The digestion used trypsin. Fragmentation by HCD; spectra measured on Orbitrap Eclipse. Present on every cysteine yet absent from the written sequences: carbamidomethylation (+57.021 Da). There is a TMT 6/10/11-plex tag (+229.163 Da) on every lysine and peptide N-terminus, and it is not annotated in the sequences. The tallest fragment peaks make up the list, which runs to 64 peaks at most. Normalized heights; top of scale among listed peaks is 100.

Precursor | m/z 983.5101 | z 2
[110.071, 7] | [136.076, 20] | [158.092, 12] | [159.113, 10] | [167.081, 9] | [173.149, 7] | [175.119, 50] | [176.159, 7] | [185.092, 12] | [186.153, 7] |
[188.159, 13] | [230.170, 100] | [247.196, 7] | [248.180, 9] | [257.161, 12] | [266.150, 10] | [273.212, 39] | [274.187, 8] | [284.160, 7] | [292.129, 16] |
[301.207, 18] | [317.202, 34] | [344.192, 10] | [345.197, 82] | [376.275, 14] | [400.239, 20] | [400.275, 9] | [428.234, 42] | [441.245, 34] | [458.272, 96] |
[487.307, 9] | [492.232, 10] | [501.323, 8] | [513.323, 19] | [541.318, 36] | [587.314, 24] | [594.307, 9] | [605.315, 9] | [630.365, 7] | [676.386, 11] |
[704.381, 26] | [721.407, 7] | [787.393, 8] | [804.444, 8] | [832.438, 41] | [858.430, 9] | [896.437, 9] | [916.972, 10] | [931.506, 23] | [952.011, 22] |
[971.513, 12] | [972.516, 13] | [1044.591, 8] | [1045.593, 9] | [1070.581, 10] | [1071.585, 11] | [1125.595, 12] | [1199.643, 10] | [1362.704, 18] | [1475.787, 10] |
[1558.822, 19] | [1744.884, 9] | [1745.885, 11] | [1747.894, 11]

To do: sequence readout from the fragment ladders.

A precursor at m/z 983.5101 with charge 2+ means a neutral mass of 1965.006 Da.

y ions, from the C-terminus, starting at water plus a proton (19.018):
y1 175.119: +156.101 = R
y2 274.187: +99.068 = V
y4 458.272: +184.085 = maybe P + S; order not shown
y5 587.314: +129.042 = E
y7 787.393: +200.079 = maybe A + E; order not shown
y8 858.430: +71.037 = A
y9 971.513: +113.083 = L/I
y10 1070.581: +99.068 = V
The last y ion falls 895.43 short of MH+, which corresponds to a gap of unknown composition

The b ladder begins at 1.007 (a proton) and is read from the N-terminus:
b1 345.197: +344.190 = D with the terminal +229.16
b2 492.232: +147.035 = M(+15.99)
b3 605.315: +113.083 = L/I
b5 896.437: +291.122 = maybe Q + Y; order not shown

These steps get as far as DM[Oxidation]L[291.122]VLA[200.079]E[184.085]VR, leaving the gaps open. L is written for L/I.

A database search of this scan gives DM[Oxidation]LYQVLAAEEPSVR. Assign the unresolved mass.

Gap 291.122 -> YQ (291.122)
Gap 200.079 -> AE (200.080)
Gap 184.085 -> PS (184.085)
Whole peptide: calculated 1965.008 Da, measured 1965.006.

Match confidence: 99%
What each peak is: 175.119: y(1); 274.187: y(2); 458.272: y(4); 587.314: y(5); 787.393: y(7); 858.430: y(8); 971.513: y(9); 1070.581: y(10); 345.197: b(1); 492.232: b(2); 605.315: b(3); 896.437: b(5); 158.092: y(1)-17; 257.161: y(2)-17; 344.192: y(3)-17; 441.245: y(4)-17; 428.234: b(2)-64; 541.318: b(3)-64; 704.381: b(4)-64; 832.438: b(5)-64; 931.506: b(6)-64; 1044.591: b(7)-64; 317.202: a(1); 266.150: int PSV-18; 284.160: int PSV; 136.076: Y immonium; 230.170: whole tag; 972.516: y(9) isotope; 1045.593: b(7)-64 isotope; 1071.585: y(10) isotope